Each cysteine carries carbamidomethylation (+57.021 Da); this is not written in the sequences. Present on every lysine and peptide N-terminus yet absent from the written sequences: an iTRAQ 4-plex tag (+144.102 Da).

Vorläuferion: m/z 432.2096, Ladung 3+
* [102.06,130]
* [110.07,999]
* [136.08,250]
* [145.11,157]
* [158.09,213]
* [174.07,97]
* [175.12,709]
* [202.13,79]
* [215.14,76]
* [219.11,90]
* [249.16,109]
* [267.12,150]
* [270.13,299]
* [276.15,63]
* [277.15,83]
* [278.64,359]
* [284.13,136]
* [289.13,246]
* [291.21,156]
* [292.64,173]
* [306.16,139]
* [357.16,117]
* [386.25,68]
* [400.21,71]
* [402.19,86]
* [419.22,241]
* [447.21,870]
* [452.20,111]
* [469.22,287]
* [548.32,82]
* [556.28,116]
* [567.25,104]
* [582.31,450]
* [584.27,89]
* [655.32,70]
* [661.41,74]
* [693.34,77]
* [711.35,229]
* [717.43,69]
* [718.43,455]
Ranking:
  MGNHELYMR (prob. 99%)
Modified residues: only the fixed ones
Theoretical neutral mass: 1293.6080 Da
Backbone bonds with an ion: 7 of 8
Termini: one end was not made by the enzyme
Matched peaks:
m/z 102.06: Imm-E
m/z 110.07: Imm-H
m/z 136.08: Imm-Y
m/z 145.11: tag ion
m/z 158.09: y1-NH3
m/z 175.12: y1
m/z 249.16: int. LY-CO
m/z 276.15: b1
m/z 277.15: int. LY
m/z 284.13: b4-NH3++
m/z 289.13: y2-NH3
m/z 292.64: b4++
m/z 306.16: y2
m/z 357.16: b5++
m/z 419.22: a3
m/z 447.21: b3
m/z 452.20: y3-NH3
m/z 469.22: y3
m/z 556.28: a4
m/z 567.25: b4-NH3
m/z 582.31: y4
m/z 584.27: b4
m/z 693.34: y5-H2O
m/z 711.35: y5

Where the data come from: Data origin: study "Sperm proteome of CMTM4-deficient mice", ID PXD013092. The biological material was derived from Mus musculus. Sample details: material: sperm; itraq mix: Cmtm4 knockout and wild type. Protein cleavage by trypsin. Analysis was carried out on Q Exactive.